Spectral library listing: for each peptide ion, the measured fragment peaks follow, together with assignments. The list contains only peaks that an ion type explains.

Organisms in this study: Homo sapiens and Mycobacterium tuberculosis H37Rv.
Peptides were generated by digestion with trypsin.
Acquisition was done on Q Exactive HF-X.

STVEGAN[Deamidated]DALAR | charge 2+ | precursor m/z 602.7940
102.06 8 immonium E
161.09 16 a(2)
171.08 24 b(2)-H2O
173.13 11 internal TV-CO
175.12 43 y(1)
183.11 6 internal TV-H2O
187.07 5 internal EG
189.09 27 b(2)
201.12 28 internal TV
229.12 19 internal VE
246.16 9 y(2)
270.14 37 b(3)-H2O
286.14 5 internal VEG
430.27 24 y(4)
545.30 18 y(5)
660.33 21 y(6)
731.37 19 y(7)
788.39 100 y(8)
899.42 15 y(9)-H2O
917.43 75 y(9)
1016.50 21 y(10)
Match confidence: 0.99

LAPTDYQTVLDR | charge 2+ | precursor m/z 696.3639
101.07 9 immonium Q
136.08 50 immonium Y
157.13 23 a(2)
171.11 47 internal PT-CO
175.12 40 y(1)
185.13 23 b(2)
199.11 29 internal PT
201.12 10 internal TV
296.12 19 internal PTD-H2O
314.13 30 internal PTD
403.23 19 y(3)
477.20 15 internal PTDY
502.30 15 y(4)
603.35 41 y(5)
604.30 100 y(10)²⁺
639.82 20 y(11)²⁺
731.40 38 y(6)
894.47 57 y(7)
1009.49 87 y(8)
1092.54 11 y(9)-H2O
1110.55 83 y(9)
1207.59 45 y(10)
Match confidence: 0.99

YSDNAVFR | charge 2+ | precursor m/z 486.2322
120.08 11 immonium F
136.08 100 immonium Y
175.12 39 y(1)
223.11 20 a(2)
251.10 8 b(2)
322.19 11 y(2)
421.26 9 y(3)
606.33 21 y(5)
721.36 23 y(6)
808.40 29 y(7)
Match confidence: 0.99